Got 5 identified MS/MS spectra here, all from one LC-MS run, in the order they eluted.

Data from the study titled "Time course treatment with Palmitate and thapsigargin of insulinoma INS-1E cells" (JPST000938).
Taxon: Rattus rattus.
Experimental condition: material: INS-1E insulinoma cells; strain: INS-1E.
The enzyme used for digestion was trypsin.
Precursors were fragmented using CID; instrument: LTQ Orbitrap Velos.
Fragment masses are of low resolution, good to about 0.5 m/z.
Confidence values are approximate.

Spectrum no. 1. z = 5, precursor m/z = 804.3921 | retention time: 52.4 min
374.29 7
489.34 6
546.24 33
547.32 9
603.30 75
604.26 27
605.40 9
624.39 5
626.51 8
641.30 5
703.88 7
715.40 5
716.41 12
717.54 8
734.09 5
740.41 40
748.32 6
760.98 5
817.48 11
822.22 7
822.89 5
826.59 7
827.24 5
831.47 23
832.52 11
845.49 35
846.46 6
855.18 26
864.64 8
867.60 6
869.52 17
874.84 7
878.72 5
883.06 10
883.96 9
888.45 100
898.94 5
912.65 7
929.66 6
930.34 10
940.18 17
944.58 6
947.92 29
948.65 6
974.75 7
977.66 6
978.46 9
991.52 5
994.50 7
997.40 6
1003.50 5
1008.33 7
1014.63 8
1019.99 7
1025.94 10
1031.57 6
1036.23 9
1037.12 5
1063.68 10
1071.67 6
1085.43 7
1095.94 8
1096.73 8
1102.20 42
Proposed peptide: [+304.2054]-ADLM[+15.9949]DRLQAALDNEAGGRPAM[+15.9949]EPGNGSLDLGGDAAGR
ID confidence: 98%
Intensity explained: 49%
Cleavages seen: 13 of 36
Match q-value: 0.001
Precursor neutral mass: 4016.924 Da
Peak labels: 888.45 [b22³⁺]; 603.30 [y7]; 740.41 [b18³⁺]; 845.49 [b21³⁺]; 546.24 [y6]; 604.26 [y7 M+1]; 831.47 [y9]; 716.41 [y8]; 832.52 [y9 M+1]; 817.48 [b12²⁺]; 1036.23 [y22²⁺]; 547.32 [y6 M+1]; 374.29 [y4]; 1031.57 [y11]; 489.34 [y5]; 944.58 [y10]

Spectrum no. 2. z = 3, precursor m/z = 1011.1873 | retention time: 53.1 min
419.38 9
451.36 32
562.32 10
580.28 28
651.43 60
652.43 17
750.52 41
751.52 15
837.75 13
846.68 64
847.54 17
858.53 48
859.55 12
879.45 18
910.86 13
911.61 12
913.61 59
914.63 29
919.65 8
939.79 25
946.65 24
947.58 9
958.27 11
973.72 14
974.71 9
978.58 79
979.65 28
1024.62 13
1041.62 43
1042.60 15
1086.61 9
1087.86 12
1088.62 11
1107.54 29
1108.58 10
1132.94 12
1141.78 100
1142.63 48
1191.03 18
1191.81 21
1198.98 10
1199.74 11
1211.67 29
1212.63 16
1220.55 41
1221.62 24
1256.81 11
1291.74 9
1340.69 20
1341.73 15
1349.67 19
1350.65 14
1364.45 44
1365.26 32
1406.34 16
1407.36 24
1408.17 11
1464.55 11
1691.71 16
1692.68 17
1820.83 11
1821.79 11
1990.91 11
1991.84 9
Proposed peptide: [+304.2054]-NQM[+15.9949]GQVEIEDQVEGLQYVAEK[+304.2054]
ID confidence: 99%
Intensity explained: 68%
Cleavages seen: 15 of 20
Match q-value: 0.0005
Precursor neutral mass: 3030.540 Da
Peak labels: 1141.78 [b17²⁺]; 978.58 [b6]; 846.68 [b12²⁺]; 651.43 [y3]; 913.61 [y5]; 1041.62 [y6]; 750.52 [y4]; 1220.55 [b8]; 451.36 [y1]; 914.63 [y5 M+1]; 1211.67 [y8]; 1107.54 [b7]; 580.28 [y2]; 979.65 [b6 M+1]; 939.79 [b14²⁺]; 1221.62 [b8 M+1]; 1340.69 [y9]; 1349.67 [b9]; 879.45 [b5]; 1191.03 [b18²⁺]; 1692.68 [b12 M+1]; 652.43 [y3 M+1]; 1212.63 [y8 M+1]; 1691.71 [b12]; 751.52 [y4 M+1]; 1341.73 [y9 M+1]; 1042.60 [y6 M+1]; 1350.65 [b9 M+1]; 910.86 [b13²⁺]; 1024.62 [y6-NH3]; 1820.83 [b13]; 1821.79 [b13 M+1]; 1990.91 [b15]; 1108.58 [b7 M+1]; 562.32 [y2-H2O]; 419.38 [b1]; 1991.84 [b15 M+1]

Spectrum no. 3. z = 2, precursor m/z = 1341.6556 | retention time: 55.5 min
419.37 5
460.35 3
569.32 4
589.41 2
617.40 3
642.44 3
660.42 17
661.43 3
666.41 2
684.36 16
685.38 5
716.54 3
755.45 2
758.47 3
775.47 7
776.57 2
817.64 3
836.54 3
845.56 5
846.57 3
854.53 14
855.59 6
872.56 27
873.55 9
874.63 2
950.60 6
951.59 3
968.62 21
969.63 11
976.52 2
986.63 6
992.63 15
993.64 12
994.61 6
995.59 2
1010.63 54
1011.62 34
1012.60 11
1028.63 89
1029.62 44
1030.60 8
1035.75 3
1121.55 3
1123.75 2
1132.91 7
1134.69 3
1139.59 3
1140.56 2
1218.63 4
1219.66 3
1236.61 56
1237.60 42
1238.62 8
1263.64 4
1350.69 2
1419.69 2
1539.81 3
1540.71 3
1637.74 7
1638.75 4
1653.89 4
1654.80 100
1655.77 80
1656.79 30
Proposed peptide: [+304.2054]-NPPGFAFVEFEDPRDAEDAVR
ID confidence: 99%
Intensity explained: 56%
Cleavages seen: 10 of 20
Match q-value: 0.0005
Precursor neutral mass: 2681.297 Da
Peak labels: 1654.80 [b12]; 1028.63 [y9]; 1655.77 [b12 M+1]; 1010.63 [y9-H2O]; 1029.62 [y9 M+1]; 1011.62 [y9-H2O M+1]; 660.42 [y6]; 1132.91 [y20²⁺]; 775.47 [y7]; 1637.74 [b12-NH3]; 419.37 [b1]; 1638.75 [b12-NH3 M+1]; 1263.64 [b9]; 1539.81 [b11]; 661.43 [y6 M+1]; 1134.69 [b8]; 817.64 [b5]; 460.35 [y4]; 758.47 [y7-NH3]; 1540.71 [b11 M+1]; 1419.69 [y12]; 589.41 [y5]; 776.57 [y7 M+1]

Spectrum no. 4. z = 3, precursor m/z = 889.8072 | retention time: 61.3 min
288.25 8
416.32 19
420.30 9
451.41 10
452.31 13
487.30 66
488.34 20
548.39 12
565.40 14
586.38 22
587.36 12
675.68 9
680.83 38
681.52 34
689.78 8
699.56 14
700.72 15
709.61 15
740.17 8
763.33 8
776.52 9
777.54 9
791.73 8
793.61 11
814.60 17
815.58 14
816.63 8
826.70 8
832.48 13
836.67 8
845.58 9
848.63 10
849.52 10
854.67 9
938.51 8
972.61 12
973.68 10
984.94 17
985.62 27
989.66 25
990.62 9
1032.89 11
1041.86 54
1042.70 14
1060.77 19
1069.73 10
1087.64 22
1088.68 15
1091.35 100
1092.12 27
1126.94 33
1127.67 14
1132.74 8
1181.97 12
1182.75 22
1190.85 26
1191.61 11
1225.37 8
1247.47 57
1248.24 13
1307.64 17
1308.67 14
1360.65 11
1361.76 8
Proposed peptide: [+304.2054]-M[+15.9949]LPTIIADNAGYDSADLVAQLR
ID confidence: 90%
Intensity explained: 64%
Cleavages seen: 16 of 21
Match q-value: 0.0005
Precursor neutral mass: 2666.400 Da
Peak labels: 1091.35 [b18²⁺]; 487.30 [y4]; 1247.47 [b21²⁺]; 1041.86 [b17²⁺]; 680.83 [y13-H2O²⁺ or b10²⁺]; 681.52 [y6-H2O]; 1126.94 [b19²⁺]; 1190.85 [b20²⁺]; 989.66 [b6]; 1087.64 [y10]; 586.38 [y5]; 488.34 [y4 M+1]; 416.32 [y3]; 1060.77 [b7]; 984.94 [b16²⁺]; 814.60 [y7]; 1307.64 [y12]; 1088.68 [y10 M+1]; 709.61 [b11²⁺]; 1308.67 [y12 M+1]; 699.56 [y6]; 565.40 [b2]; 452.31 [b1]; 972.61 [y9]; 848.63 [b13²⁺]; 990.62 [b6 M+1]; 689.78 [y13²⁺]; 288.25 [y2]

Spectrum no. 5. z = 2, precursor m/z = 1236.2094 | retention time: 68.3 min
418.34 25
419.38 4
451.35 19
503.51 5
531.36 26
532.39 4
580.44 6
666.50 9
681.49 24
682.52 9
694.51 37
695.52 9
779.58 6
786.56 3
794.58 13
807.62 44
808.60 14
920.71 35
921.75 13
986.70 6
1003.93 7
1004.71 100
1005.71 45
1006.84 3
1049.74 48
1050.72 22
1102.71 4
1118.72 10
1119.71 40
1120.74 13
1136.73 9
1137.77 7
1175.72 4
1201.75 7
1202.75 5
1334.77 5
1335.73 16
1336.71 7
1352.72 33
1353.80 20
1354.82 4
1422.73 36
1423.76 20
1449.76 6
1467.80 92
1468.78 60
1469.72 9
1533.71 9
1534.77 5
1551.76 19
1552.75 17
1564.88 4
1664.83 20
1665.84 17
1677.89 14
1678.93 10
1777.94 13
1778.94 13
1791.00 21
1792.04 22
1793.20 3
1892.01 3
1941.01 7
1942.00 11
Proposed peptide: [+304.2054]-LLYLLESTDDPIITEK[+304.2054]
ID confidence: 99%
Intensity explained: 95%
Cleavages seen: 14 of 15
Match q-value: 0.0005
Precursor neutral mass: 2470.404 Da
Peak labels: 1004.71 [y6]; 1467.80 [b10]; 1468.78 [b10 M+1]; 1049.74 [b6]; 1005.71 [y6 M+1]; 807.62 [b4]; 1119.71 [y7]; 694.51 [b3]; 1422.73 [y10]; 920.71 [b5]; 1352.72 [b9]; 531.36 [b2]; 418.34 [b1]; 681.49 [y3]; 1792.04 [b13 M+1]; 1050.72 [b6 M+1]; 1791.00 [b13]; 1423.76 [y10 M+1]; 1664.83 [y12]; 1353.80 [b9 M+1]; 1551.76 [y11]; 451.35 [y1]; 1552.75 [y11 M+1]; 1665.84 [y12 M+1]; 1335.73 [y9]; 808.60 [b4 M+1]; 1677.89 [b12]; 1777.94 [y13]; 794.58 [y4]; 1778.94 [y13 M+1]; 921.75 [b5 M+1]; 1120.74 [y7 M+1]; 1678.93 [b12 M+1]; 1118.72 [b7-H2O]; 1533.71 [y11-H2O]; 1136.73 [b7]; 666.50 [a3]; 695.52 [b3 M+1]; 682.52 [y3 M+1]; 1941.01 [y14]; 1336.71 [y9 M+1]; 1137.77 [b7 M+1]; 1449.76 [b10-H2O]; 779.58 [a4]; 580.44 [y2]; 986.70 [y6-H2O]; 503.51 [a2]; 1334.77 [b9-H2O]; 532.39 [b2 M+1]; 1564.88 [b11]; 419.38 [b1 M+1]; 1102.71 [y7-NH3]; 1892.01 [b14]